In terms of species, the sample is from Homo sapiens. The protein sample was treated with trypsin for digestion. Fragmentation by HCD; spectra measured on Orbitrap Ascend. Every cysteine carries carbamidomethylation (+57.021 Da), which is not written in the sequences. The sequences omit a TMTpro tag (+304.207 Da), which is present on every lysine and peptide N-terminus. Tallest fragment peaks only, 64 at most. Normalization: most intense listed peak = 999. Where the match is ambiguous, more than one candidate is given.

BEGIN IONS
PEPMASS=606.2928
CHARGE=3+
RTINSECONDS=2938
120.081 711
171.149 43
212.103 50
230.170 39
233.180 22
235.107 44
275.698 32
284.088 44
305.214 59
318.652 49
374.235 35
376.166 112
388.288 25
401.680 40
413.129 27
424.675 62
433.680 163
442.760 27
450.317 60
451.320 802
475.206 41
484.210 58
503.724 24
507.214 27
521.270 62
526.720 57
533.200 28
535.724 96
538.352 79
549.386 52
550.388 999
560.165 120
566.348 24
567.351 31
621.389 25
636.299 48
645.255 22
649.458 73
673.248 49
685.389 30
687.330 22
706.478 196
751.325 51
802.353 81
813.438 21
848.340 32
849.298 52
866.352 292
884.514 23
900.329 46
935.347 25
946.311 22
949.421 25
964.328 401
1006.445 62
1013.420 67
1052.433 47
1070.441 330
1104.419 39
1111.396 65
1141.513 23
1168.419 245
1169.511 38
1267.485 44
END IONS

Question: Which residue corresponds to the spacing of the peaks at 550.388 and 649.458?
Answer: gap=99.070; residue=valine (V); residue mass=99.068

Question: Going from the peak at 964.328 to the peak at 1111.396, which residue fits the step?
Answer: The gap comes to 147.068. The residue that fits is phenylalanine (F), residue mass 147.068.

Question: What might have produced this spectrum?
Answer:
#1 S[Phospho]M[Oxidation]DDDFGVVK (confidence 99%)

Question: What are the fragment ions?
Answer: 120.081 immonium F | 275.698 y2^2 | 305.214 tag ion | 451.320 y1 | 521.270 b2-98 | 550.388 y2 | 636.299 b3-98 | 649.458 y3 | 706.478 y4 | 751.325 b4-98 | 849.298 b4 | 866.352 b5-98 | 900.329 b5-64 | 946.311 b5-18 | 964.328 b5 | 1013.420 b6-98 | 1070.441 b7-98 | 1104.419 b7-64 | 1111.396 b6 | 1168.419 b7 | 1169.511 b8-98 | 1267.485 b8

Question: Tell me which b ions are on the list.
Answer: b4, b5, b6, b7 and b8.

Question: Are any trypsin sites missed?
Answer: No site was missed.